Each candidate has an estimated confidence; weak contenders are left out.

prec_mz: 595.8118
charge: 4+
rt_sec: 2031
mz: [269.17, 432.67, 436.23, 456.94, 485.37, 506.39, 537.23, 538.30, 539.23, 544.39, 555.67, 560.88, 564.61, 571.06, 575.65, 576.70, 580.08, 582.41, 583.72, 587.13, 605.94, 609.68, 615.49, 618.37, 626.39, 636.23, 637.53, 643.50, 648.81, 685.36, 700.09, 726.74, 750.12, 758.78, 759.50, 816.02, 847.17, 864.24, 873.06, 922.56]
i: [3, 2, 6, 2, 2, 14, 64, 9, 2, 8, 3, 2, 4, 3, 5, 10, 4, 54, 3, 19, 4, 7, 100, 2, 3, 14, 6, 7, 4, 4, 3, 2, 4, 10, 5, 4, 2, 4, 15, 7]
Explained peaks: 615.49 -> b16^3; 537.23 -> y4; 582.41 -> b15^3; 873.06 -> b15^2; 636.23 -> y5; 506.39 -> y8^2 or b13^3; 758.78 -> b13^2; 538.30 -> y4 13C; 544.39 -> b14^3; 922.56 -> b16^2; 436.23 -> y3; 864.24 -> y7; 816.02 -> b14^2; 685.36 -> b12^2; 485.37 -> b4
Candidate: KLKDGKLVVEC[Carbamidomethyl]VM[Oxidation]NNVTC[Carbamidomethyl]TR, strong
Modified residues: carbamidomethylation on C11, oxidation on M13 and carbamidomethylation on C18; Molecular formula: C98H174N30O32S3; Monoisotopic mass: 2379.2073 Da; Precursor mass error: +4.5 ppm; Matched intensity: 74%; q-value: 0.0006; Protein match: Fatty acid-binding protein 5 (FABP5, Q01469); Protein positions: 110-129; Organism: Homo sapiens

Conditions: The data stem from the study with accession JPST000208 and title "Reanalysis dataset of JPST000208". Organism(s): Homo sapiens. The sample: material: cultured cells; health: colorectal cancer; mixed cell lines: SW480 (non-metastatic) and SW620 (metastatic). Digestion protease: trypsin. The instrument was LTQ Orbitrap Velos. Fragment masses are of low resolution, good to about 0.5 m/z.